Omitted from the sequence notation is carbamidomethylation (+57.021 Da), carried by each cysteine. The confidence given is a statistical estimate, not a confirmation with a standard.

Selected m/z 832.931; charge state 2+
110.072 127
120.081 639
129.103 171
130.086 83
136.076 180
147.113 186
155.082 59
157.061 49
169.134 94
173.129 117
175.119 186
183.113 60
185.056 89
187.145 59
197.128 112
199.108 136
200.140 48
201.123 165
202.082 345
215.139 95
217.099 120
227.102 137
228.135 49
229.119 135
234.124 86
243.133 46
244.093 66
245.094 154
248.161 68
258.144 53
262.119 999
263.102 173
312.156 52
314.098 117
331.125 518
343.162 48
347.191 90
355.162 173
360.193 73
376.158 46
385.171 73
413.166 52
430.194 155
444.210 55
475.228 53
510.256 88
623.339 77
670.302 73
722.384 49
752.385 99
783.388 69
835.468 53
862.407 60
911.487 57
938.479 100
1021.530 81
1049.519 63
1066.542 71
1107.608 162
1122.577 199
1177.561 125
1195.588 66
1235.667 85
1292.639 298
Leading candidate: SNEVITADINNFVTK
P(correct): 0.99
Mods: none; Elemental formula: C72H117N19O26; Monoisotopic mass: 1663.8417 Da; Intensity explained: 35%; Bonds covered: 9 of 14; Precursor neutral mass: 1663.847 Da; Residues whose order the peaks leave open: S1-N2, A7-D8, N10-V13
Marked peaks:
mz,ion
147.113,y(1)
248.161,y(2)
722.384,y(6)
835.468,y(7)
1021.530,y(9)
1122.577,y(10)
1235.667,y(11)
202.082,b(2)
331.125,b(3)
430.194,b(4)
129.103,y(1)-H2O
130.086,y(1)-NH3
185.056,b(2)-NH3
314.098,b(3)-NH3
413.166,b(4)-NH3
343.162,int(NEV)
475.228,int(NNFV)
120.081,immonium F

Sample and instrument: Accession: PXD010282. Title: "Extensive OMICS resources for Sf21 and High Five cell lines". The study covers Spodoptera frugiperda and Trichoplusia ni. Conditions of this sample: strain: Sf21; material: cells; extract: tryptic peptides, high pH reversed-phase prefractionated; method: MaxQuant Andromeda peak list, HCD FTMS. The peptides result from digestion with trypsin. Fragment m/z values are singly charged equivalents where a charge could be assigned, and as recorded otherwise.